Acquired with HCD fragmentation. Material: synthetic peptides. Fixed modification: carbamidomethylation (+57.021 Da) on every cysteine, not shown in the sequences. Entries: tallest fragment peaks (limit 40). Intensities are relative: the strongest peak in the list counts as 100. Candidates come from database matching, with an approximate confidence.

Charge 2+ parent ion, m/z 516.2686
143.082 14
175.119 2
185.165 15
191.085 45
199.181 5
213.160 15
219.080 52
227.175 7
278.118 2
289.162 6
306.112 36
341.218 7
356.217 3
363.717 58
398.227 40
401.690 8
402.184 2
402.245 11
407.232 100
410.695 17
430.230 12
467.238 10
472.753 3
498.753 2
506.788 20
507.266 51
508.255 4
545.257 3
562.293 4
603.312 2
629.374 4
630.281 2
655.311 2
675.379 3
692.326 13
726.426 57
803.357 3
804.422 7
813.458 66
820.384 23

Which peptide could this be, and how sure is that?
SMSPNLLNR 99%

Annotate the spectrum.
y1 (175.119); a2 (191.085); b2 (219.080); a3 (278.118); y2 (289.162); b3 (306.112); internal-NLL (341.218); y6²⁺ (363.717); y7-H2O²⁺ (398.227); y3 (402.245); y7²⁺ (407.232); y8²⁺ (472.753); prec-H2O²⁺ (507.266); y5 (629.374); y6 (726.426); y7 (813.458)
Probable co-eluting peptide: ILELSTQAR (2+, m/z 515.79): b2 (227.175); b3 (356.217); y5 (562.293); y6 (675.379); y7 (804.422)